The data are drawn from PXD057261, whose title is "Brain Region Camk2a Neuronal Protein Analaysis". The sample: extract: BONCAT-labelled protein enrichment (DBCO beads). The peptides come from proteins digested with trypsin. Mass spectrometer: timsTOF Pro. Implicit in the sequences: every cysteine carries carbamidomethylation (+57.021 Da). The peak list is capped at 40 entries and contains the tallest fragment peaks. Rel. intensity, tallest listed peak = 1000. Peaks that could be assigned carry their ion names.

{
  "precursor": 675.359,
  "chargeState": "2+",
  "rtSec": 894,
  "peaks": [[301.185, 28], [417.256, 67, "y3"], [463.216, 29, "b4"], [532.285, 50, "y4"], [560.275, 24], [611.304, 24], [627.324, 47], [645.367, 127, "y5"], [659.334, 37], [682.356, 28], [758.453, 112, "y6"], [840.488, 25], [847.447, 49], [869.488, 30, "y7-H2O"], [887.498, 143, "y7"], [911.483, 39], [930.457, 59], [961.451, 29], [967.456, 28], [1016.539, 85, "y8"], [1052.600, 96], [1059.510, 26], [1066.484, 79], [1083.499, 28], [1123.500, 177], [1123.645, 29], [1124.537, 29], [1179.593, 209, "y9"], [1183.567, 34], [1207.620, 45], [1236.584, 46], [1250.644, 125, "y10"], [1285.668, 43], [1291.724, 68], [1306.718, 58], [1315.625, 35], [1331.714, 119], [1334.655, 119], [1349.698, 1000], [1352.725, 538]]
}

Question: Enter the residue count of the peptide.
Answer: Length: 11 residues.

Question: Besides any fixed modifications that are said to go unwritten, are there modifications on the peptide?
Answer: No.

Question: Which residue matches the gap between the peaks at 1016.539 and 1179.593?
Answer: The two peaks differ by 163.054; this matches tyrosine (Y), residue mass 163.063.

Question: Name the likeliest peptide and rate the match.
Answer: VAYEELLDNRK (prob. 99%)

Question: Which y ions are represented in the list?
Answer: y3, y4, y5, y6, y7, y8, y9 and y10.

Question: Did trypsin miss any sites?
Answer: The sequence shows 1: after R10.

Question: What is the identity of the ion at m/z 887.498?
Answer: The peak at m/z 887.498 is assigned to y7, which represents the last 7 residues (ELLDNRK), charge 1+.